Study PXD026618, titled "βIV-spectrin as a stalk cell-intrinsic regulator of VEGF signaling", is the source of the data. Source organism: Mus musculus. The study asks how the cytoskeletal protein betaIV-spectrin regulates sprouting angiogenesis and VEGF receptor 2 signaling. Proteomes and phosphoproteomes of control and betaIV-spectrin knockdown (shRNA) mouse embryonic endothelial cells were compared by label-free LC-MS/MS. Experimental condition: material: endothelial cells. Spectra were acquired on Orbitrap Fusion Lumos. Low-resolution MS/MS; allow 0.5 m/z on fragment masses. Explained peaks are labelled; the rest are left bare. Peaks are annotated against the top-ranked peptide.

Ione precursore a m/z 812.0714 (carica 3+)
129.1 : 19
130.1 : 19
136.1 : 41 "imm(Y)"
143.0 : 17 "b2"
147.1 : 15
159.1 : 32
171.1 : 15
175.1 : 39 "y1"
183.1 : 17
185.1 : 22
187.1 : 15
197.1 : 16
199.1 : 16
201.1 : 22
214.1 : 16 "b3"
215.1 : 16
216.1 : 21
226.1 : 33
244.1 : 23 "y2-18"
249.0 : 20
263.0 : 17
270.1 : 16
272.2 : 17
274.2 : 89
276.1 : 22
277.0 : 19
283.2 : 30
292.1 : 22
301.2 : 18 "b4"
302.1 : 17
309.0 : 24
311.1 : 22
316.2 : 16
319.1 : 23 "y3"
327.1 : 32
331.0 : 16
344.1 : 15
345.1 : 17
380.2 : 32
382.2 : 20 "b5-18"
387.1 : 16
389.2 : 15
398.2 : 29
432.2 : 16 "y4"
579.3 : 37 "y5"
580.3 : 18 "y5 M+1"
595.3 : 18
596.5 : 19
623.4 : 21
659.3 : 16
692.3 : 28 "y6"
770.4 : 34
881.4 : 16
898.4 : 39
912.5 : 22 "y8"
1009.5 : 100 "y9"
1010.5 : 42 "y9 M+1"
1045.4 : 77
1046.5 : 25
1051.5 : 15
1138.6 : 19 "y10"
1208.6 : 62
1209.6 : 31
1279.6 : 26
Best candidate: AAASVLTTSM[Oxidation]VTM[Oxidation]EPGYLFLGSR
Assignment confidence: very strong, 99%
Error: +0.2 ppm
Intensity explained: 29%
From protein: Cleavage and polyadenylation specificity factor subunit 1 (Cpsf1, Q9EPU4)
Residues: 365-387
Measured neutral mass: 2433.192 Da